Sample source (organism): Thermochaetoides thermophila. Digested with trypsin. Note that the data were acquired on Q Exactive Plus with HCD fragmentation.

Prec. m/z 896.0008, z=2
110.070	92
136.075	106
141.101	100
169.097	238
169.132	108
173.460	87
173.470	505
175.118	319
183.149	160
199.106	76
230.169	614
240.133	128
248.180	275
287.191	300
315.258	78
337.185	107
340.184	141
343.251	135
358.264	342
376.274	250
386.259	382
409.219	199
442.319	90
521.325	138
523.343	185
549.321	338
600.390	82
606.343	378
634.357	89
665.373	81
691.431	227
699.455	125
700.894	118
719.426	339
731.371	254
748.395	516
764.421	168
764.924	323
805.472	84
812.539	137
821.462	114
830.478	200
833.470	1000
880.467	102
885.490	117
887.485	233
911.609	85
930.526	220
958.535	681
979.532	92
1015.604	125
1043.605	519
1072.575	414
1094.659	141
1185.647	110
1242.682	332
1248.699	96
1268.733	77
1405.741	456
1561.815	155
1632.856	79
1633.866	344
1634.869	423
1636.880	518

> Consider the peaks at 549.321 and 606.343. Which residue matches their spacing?
The gap amounts to 57.022; the matching residue is glycine (G) at residue mass 57.021.

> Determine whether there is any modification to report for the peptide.
Yes, the peptide carries a TMT 6/10/11-plex tag on the N-terminus.

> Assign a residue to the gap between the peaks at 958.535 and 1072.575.
Gap of 114.040 observed, consistent with residue mass 114.043 for asparagine (N).

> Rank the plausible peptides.
[+229.1629]-GVYGLNPIPIEYAR
Match probability: 99%

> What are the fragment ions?
- y1+ +R, 175.12
- y3+ +YA, 409.22
- y6+ +PIE, 748.40
- y8+ +PI, 958.54
- y9+ +N, 1072.58
- y11+ +GL, 1242.68
- y12+ +Y, 1405.74
- b1+ +[+229.1629]-G, 287.19
- b2+ +V, 386.26
- b3+ +Y, 549.32
- b4+ +G, 606.34
- b5+ +L, 719.43
- b6+ +N, 833.47
- b7+ +P, 930.53
- b8+ +I, 1043.61
- y6-NH3+, 731.37
- a2+, 358.26
- a3+, 521.33
- a5+, 691.43
- a6+, 805.47
- a8+, 1015.60
- p-NH3++, 887.49
- internal PIE, 340.18
- imm. Y, 136.08
- tag ion, 230.17

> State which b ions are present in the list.
b1, b2, b3, b4, b5, b6, b7 and b8.

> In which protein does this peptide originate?
Large ribosomal subunit protein mL40 (CTHT_0031280, G0S4K0, Chaetomium thermophilum), residues 161 to 174.